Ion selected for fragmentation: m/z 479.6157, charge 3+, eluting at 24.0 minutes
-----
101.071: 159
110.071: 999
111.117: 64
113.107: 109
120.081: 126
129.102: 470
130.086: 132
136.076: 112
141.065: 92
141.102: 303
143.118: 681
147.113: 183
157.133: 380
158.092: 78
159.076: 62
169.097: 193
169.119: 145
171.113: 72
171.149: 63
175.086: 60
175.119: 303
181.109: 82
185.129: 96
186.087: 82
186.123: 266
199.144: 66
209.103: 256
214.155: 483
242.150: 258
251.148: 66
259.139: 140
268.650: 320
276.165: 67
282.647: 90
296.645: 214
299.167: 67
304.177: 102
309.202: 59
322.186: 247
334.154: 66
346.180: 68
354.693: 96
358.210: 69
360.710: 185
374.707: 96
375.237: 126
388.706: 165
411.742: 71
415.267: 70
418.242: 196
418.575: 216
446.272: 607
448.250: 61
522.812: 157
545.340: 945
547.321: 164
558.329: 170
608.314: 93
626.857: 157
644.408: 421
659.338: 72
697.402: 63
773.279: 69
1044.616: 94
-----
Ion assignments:
175.119,y1
276.165,y2
375.237,y3
446.272,y4
545.340,y5
644.408,y6
415.267,y7²⁺
1044.616,y10
522.812,y10²⁺
558.329,y11²⁺
626.857,y12²⁺
418.242,y12³⁺
185.129,b2
322.186,b3
608.314,b7
158.092,y1-NH3
259.139,y2-NH3
358.210,y3-NH3
304.177,b3-H2O
388.706,b8-NH3²⁺
157.133,a2
141.065,int. AS-H2O
143.118,int. VA-CO
159.076,int. AS
171.113,int. VA
171.149,int. VV-CO
181.109,int. HA-CO
199.144,int. VV
209.103,int. HA
251.148,int. LH
110.071,Imm-H
418.575,y12³⁺ isotope
Proposed peptides:
1. ALHASGAK(+57.02)VVAVTR (confidence 90%)
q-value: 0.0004
Measured neutral mass: 1435.825 Da
Order taken from the database: A1-L2, S5-A7

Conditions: Sample details: material: lung. The proteins were cleaved with trypsin. Fragmentation used: HCD.